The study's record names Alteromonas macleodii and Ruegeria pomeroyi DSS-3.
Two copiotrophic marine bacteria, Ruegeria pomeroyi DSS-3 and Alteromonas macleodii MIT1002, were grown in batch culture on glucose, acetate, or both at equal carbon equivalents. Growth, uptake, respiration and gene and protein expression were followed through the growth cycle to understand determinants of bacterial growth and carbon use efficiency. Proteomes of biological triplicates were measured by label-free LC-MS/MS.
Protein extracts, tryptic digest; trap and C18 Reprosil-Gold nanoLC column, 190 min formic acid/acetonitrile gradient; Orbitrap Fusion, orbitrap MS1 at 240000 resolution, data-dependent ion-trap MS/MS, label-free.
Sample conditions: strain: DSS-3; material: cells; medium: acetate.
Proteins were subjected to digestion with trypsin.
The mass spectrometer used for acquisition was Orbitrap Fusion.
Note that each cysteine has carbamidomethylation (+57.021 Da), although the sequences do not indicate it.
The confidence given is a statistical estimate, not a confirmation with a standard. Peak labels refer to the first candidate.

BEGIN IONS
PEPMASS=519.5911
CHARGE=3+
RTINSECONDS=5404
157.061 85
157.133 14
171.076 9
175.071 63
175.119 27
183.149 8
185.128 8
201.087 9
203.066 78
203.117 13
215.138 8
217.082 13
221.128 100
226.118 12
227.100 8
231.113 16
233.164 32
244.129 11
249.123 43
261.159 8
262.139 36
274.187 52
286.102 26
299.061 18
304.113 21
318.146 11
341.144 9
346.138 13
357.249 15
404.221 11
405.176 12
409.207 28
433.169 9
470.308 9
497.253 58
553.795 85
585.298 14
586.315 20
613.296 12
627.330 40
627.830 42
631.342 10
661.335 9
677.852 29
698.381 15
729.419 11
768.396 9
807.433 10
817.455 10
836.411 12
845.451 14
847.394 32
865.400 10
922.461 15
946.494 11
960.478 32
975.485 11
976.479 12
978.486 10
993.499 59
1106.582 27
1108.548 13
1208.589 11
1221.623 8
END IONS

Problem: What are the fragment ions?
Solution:
| m/z | ion |
|---|---|
| 157.133 | internal-IA-CO |
| 175.071 | a(2) |
| 185.128 | internal-IA |
| 203.066 | b(2) |
| 217.082 | internal-DT |
| 221.128 | internal-TF-CO |
| 231.113 | internal-TF-H2O |
| 233.164 | internal-FI-CO |
| 244.129 | y(2)-H2O |
| 249.123 | internal-TF |
| 261.159 | internal-FI |
| 262.139 | y(2) |
| 286.102 | b(3)-H2O |
| 304.113 | b(3) |
| 404.221 | y(6)^2 |
| 409.207 | y(3) |
| 433.169 | b(4)-H2O |
| 497.253 | y(8)^2 |
| 553.795 | y(9)^2 |
| 627.330 | y(10)^2 |
| 627.830 | y(10)^2+i |
| 677.852 | y(11)^2 |
| 807.433 | y(6) |
| 922.461 | y(7) |
| 975.485 | y(8)-H2O |
| 976.479 | y(8)-NH3 |
| 993.499 | y(8) |
| 1106.582 | y(9) |

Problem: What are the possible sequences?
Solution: SDTFIADRIEFDK, 99%

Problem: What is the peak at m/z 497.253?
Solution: The peak at m/z 497.253 comes from y(8)^2, that is, the last 8 residues (ADRIEFDK), charge 2+.

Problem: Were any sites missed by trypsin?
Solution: 1; cleavage was missed after R8.

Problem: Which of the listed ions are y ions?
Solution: y2, y3, y6, y7, y8, y9, y10 and y11.

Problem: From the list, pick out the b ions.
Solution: b2 and b3.